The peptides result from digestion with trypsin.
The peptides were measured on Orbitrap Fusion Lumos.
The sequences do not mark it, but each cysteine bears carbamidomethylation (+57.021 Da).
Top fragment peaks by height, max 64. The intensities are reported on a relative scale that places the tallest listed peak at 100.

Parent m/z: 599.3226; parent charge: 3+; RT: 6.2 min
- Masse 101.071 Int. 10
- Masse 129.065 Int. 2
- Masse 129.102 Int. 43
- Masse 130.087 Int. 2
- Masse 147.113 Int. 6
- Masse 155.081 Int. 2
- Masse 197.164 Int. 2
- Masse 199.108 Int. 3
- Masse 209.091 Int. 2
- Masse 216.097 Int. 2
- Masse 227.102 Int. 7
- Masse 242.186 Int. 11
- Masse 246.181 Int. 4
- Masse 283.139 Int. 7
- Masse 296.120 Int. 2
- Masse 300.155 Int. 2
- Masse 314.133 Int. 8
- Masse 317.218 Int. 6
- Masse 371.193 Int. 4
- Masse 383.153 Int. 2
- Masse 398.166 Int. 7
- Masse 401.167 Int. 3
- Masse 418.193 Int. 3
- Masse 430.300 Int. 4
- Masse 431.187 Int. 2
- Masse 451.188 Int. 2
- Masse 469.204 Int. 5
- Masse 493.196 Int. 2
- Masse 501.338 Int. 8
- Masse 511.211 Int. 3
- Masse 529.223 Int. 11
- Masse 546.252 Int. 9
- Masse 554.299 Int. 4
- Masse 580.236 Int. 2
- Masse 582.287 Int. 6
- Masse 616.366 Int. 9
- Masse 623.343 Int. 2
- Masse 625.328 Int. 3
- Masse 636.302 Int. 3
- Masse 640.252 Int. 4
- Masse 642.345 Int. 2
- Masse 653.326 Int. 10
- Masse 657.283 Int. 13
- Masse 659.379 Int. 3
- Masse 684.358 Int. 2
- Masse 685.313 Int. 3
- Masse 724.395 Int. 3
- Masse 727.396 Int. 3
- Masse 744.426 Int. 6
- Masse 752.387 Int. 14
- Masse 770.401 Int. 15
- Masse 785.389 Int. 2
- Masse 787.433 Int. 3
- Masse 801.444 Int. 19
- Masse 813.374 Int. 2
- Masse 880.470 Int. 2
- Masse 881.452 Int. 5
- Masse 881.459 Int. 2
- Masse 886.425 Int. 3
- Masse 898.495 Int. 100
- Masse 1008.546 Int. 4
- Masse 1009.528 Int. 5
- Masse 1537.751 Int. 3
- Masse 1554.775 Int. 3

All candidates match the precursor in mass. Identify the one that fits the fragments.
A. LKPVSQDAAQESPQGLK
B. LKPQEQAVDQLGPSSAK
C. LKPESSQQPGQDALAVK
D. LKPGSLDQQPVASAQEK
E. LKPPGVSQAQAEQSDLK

C = LKPESSQQPGQDALAVK. Compare the matched b and y ions: 4 for A, 7 for B, 13 for C, 3 for D and 3 for E.

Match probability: 99%
Assignments:
imm Q	101.071
y1-H2O	129.102
y1-NH3	130.087
y1	147.113
PG internal	155.081
PE-CO internal	199.108
PE-H2O internal	209.091
SQ internal	216.097
PE internal	227.102
b2	242.186
y2	246.181
QPG internal	283.139
DAL internal	300.155
PES internal	314.133
y3	317.218
DALA internal	371.193
PGQD internal	398.166
PESS internal	401.167
y4	430.300
SSQQ internal	431.187
PGQDA internal	469.204
y5	501.338
PESSQ internal	529.223
b11-NH3²⁺	582.287
y6	616.366
b6	642.345
PESSQQ internal	657.283
y7-NH3	727.396
y7	744.426
b7-H2O	752.387
b7	770.401
y8	801.444
y9	898.495
y10-H2O	1008.546
y10-NH3	1009.528
y15-NH3	1537.751
y15	1554.775